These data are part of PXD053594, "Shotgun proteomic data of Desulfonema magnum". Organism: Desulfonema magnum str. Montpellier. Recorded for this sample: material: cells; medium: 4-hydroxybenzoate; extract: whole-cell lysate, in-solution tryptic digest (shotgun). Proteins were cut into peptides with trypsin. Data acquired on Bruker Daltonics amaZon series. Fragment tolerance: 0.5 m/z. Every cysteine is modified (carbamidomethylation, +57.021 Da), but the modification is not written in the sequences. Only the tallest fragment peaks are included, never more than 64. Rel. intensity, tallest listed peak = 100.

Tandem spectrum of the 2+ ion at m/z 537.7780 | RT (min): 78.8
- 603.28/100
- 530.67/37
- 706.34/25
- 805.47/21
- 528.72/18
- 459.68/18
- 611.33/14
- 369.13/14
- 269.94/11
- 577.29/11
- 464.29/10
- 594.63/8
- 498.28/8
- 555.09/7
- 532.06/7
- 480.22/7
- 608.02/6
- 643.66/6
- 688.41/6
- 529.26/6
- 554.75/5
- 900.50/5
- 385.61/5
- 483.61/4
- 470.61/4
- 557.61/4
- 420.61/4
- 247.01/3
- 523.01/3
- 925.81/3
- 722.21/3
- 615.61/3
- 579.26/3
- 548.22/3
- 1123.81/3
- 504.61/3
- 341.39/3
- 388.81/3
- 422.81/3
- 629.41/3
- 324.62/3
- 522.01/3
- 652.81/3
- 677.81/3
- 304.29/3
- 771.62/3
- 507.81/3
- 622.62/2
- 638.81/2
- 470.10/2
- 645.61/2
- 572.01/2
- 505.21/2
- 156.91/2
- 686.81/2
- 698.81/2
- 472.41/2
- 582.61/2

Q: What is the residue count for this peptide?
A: A total of 9 residues.

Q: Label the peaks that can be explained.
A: {"y2": 304.29, "y3": 464.29, "y4": 577.29, "y5": 706.34, "y6": 805.47, "y7++": 459.68, "b3": 269.94, "b4": 369.13, "b5": 498.28, "b6": 611.33, "b7": 771.62, "y5-H2O": 688.41, "b5-H2O": 480.22, "p-H2O++": 528.72}

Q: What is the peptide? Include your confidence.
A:
* GVLVELCER, probability 99%